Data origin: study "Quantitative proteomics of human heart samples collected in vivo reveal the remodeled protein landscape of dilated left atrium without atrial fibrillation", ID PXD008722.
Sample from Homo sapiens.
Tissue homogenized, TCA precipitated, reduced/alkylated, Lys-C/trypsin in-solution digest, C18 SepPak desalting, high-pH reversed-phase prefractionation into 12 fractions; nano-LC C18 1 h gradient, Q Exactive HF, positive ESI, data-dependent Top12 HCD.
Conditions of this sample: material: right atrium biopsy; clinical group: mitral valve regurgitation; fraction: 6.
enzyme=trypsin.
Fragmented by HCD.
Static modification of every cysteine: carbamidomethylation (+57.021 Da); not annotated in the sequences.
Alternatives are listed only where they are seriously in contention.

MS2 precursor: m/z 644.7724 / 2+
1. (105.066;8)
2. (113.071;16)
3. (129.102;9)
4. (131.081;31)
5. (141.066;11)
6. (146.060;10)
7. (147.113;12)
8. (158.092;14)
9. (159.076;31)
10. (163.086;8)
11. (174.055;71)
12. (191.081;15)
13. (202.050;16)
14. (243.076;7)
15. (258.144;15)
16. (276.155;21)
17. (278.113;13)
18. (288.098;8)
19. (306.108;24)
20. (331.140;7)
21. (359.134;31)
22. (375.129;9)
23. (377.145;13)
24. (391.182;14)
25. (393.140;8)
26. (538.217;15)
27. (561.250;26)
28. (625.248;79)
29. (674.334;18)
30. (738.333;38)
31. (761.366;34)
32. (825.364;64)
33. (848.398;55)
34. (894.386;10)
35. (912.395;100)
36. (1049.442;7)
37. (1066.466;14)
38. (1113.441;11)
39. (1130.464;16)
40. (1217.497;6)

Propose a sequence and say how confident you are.
ASW(+31.99)SSLSM(+15.99)DEK (prob. 90%)

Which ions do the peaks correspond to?
- y1, 147.113
- y2, 276.155
- y3, 391.182
- y4, 538.217
- y5, 625.248
- y6, 738.333
- y7, 825.364
- y8, 912.395
- y9, 1130.464
- y10, 1217.497
- b2, 159.076
- b3, 377.145
- y1-H2O, 129.102
- y2-H2O, 258.144
- y5-CH4SO, 561.250
- y6-CH4SO, 674.334
- y7-CH4SO, 761.366
- y8-CH4SO, 848.398
- y8-H2O, 894.386
- y9-CH4SO, 1066.466
- y9-NH3, 1113.441
- b2-H2O, 141.066
- b3-H2O, 359.134
- a2, 131.081
- internal SW(+31.99)-CO, 278.113
- internal SW(+31.99)-H2O, 288.098
- internal SW(+31.99), 306.108
- internal SW(+31.99)S-H2O, 375.129
- internal SW(+31.99)S, 393.140

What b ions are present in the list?
b2 and b3.

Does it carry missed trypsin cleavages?
The peptide contains none.